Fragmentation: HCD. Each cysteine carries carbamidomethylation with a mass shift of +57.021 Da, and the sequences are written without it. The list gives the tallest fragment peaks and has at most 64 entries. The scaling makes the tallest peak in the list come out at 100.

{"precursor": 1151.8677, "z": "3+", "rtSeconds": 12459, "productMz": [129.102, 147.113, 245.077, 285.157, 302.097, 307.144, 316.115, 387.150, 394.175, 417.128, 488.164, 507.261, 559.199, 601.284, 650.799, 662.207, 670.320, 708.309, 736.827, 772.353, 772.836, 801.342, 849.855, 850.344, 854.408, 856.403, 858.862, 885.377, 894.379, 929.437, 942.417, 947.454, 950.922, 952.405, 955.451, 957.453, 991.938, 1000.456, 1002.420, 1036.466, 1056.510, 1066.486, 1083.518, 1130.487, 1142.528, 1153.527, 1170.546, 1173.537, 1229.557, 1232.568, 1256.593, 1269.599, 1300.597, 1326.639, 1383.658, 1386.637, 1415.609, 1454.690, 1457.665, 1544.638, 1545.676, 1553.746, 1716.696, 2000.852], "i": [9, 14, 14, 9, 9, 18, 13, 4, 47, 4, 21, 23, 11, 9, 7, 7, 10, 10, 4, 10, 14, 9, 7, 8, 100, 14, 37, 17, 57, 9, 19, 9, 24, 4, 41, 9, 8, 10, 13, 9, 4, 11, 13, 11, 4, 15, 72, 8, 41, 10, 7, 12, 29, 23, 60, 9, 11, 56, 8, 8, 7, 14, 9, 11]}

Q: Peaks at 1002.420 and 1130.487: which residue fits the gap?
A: The difference is 128.067, which corresponds to glutamine (Q), residue mass 128.059.

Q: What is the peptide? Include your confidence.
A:
1) N[Deamidated]EAACDIARQVADEGDALVAGGVSQTPSYLSCK 99%

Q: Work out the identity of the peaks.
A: 854.408 (y7), 1170.546 (y10), 1383.658 (y13), 894.379 (b17(2+)), 1454.690 (y14), 394.175 (y3), 955.451 (y8), 1229.557 (b11), 858.862 (b16(2+)), 1300.597 (b12), 950.922 (b18(2+)), 507.261 (y4), 1326.639 (y12), 942.417 (b18-NH3(2+)), 307.144 (y2), 885.377 (b17-H2O(2+)), 1153.527 (y10-NH3), 147.113 (y1), 245.077 (b2), 772.836 (b14(2+)), 1553.746 (y15), 1083.518 (y9), 316.115 (b3), 1002.420 (b9), 1269.599 (y11), 1415.609 (b13), 1130.487 (b10), 1066.486 (y9-NH3), 670.320 (y5), 708.309 (b13(2+)), 1000.456 (b19(2+)), 801.342 (b15(2+)), 129.102 (y1-H2O), 1716.696 (b16), 302.097 (internal DEG), 285.157 (internal VAGG), 850.344 (b16-NH3(2+)), 991.938 (b19-NH3(2+)), 662.207 (b6), 650.799 (b12(2+)), 849.855 (b16-H2O(2+)), 387.150 (b4), 1142.528 (b23(2+)), 417.128 (internal DEGD)

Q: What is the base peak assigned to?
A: The ion y7 gives the peak at m/z 854.408; it corresponds to the last 7 residues (PSYLSCK), charge 1+.

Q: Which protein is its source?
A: Betaine--homocysteine S-methyltransferase 1 (BHMT, Q93088), residues 100 to 132.

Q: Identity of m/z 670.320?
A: The peak at m/z 670.320 comes from y5, that is, the last 5 residues (YLSCK), charge 1+.